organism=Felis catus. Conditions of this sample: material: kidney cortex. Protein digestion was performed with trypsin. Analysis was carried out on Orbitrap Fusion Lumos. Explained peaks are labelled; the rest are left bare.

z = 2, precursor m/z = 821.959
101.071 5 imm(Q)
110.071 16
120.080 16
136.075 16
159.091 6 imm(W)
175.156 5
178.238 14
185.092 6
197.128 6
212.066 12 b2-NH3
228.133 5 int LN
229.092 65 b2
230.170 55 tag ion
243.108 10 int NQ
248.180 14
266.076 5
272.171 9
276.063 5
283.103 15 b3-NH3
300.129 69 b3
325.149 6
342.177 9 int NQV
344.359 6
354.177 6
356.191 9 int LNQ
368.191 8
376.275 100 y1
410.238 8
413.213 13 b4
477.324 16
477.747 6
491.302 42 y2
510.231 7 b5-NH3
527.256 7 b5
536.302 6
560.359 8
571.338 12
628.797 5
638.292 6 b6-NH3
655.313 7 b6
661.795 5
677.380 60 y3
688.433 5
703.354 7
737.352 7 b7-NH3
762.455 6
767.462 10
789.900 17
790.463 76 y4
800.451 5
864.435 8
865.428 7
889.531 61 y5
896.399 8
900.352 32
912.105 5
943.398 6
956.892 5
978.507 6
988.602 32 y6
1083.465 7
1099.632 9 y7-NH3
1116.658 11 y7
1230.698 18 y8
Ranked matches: {"NNALNQVVLWDK[TMT6plex]": "99%"}
Modified residues: a TMT 6/10/11-plex tag on K12
Molecular formula: C71[13C]4H120N19[15N]O21
Theoretical neutral mass: 1641.9041 Da
Bond coverage: 10 of 11
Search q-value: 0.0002
Protein match: Signal peptidase complex subunit 3 (SPCS3, A0ABI7VXF6)
Protein positions: 97-108
Protein's organism: Felis catus
Measured neutral mass: 1641.903 Da